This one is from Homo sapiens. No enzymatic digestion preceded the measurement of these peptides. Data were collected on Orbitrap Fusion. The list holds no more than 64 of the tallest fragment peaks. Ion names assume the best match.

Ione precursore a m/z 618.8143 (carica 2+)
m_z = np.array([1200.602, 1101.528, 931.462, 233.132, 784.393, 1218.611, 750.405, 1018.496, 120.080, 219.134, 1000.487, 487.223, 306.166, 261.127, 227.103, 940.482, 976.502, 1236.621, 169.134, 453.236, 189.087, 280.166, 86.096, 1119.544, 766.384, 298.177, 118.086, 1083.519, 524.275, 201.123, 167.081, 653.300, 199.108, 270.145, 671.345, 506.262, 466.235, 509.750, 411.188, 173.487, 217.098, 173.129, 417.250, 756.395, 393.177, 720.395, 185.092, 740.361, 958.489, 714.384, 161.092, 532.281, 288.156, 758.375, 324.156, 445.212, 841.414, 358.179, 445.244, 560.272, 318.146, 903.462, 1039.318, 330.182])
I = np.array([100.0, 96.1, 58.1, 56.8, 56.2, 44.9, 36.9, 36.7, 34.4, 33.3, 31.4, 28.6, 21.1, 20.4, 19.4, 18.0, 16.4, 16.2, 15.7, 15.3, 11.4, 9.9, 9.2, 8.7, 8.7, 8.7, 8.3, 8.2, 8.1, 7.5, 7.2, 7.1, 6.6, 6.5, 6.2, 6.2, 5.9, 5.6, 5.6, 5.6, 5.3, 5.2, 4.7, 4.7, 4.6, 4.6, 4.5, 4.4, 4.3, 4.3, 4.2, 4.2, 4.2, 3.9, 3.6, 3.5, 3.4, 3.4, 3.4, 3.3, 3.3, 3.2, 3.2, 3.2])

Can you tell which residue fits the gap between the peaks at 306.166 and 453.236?
The peaks are 147.070 apart, matching phenylalanine (F) with residue mass 147.068.

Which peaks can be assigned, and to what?
| m/z | ion |
|---|---|
| 1101.528 | b10-H2O |
| 931.462 | b8 |
| 233.132 | a2 |
| 784.393 | b7 |
| 750.405 | y7 |
| 1018.496 | b9 |
| 120.080 | Imm-F |
| 219.134 | y2 |
| 1000.487 | b9-H2O |
| 487.223 | b4 |
| 306.166 | y3 |
| 261.127 | b2 |
| 227.103 | int PE |
| 976.502 | y9 |
| 1236.621 | prec |
| 453.236 | y4 |
| 189.087 | int ST |
| 280.166 | int PSL-H2O |
| 86.096 | Imm-L/I |
| 1119.544 | b10 |
| 766.384 | b7-H2O |
| 298.177 | int PSL |
| 118.086 | y1 |
| 524.275 | int PEPSL |
| 201.123 | y2-H2O |
| 167.081 | int PS-H2O |
| 653.300 | b6-H2O |
| 199.108 | int PE-CO |
| 671.345 | int PEPSLF |
| 411.188 | int PEPS |
| 756.395 | a7 |
| 720.395 | b7-CH4SO |
| 185.092 | int PS |
| 958.489 | y9-H2O |
| 161.092 | int ST-CO |
| 532.281 | int PSLFS |
| 288.156 | y3-H2O |
| 324.156 | int PEP |
| 358.179 | b3 |
| 445.244 | int PSLF |
| 903.462 | a8 |
| 330.182 | a3 |

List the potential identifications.
M[Oxidation]LPEPSLFSTV
Reliability: 0.99
Could also be: nothing close

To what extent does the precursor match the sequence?
Error +2.6 ppm vs. calculated m/z 618.8127.

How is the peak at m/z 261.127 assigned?
Identity of m/z 261.127: b2 - the first 2 residues (ML), charge 1+.